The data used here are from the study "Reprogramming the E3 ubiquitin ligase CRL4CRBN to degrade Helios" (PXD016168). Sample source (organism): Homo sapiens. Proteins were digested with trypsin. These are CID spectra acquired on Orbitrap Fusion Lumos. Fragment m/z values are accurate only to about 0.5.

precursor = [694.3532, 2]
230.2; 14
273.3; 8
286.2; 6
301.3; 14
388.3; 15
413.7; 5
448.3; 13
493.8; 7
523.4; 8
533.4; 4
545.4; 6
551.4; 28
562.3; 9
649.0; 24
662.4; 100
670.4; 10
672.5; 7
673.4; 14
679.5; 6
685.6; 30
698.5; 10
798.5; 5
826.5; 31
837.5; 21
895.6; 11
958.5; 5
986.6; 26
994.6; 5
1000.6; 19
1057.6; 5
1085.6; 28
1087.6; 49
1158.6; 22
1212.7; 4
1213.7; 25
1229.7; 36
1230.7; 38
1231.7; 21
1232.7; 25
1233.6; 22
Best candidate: (+229.16)-ASYFQC(+57.02)VQR - 0.99
Modifications: a TMT 6/10/11-plex tag on the N-terminus and carbamidomethylation on C6
Chemical formula: C58[13C]4H95N16[15N]O17S
Monoisotopic mass: 1386.6917 Da
Precursor error: +0.1 ppm
Share of listed intensity explained: 52%
Cleavages seen: 8 of 8
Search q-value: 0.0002
Protein match: G1/S-specific cyclin-D3 (CCND3, P30281)
Position in protein: 42-50
Order not shown by the fragments: none
Matched peaks:
  273.3 a1
  286.2 y2-NH3
  301.3 b1
  388.3 b2
  523.4 a3
  533.4 b3-H2O
  545.4 y4-NH3
  551.4 b3
  562.3 y4
  670.4 a4
  672.5 y5-H2O
  673.4 y5-NH3
  685.6 precursor-H2O++
  698.5 b4
  798.5 a5
  826.5 b5
  837.5 y6
  958.5 a6
  986.6 b6
  1000.6 y7
  1057.6 a7
  1085.6 b7
  1087.6 y8
  1213.7 b8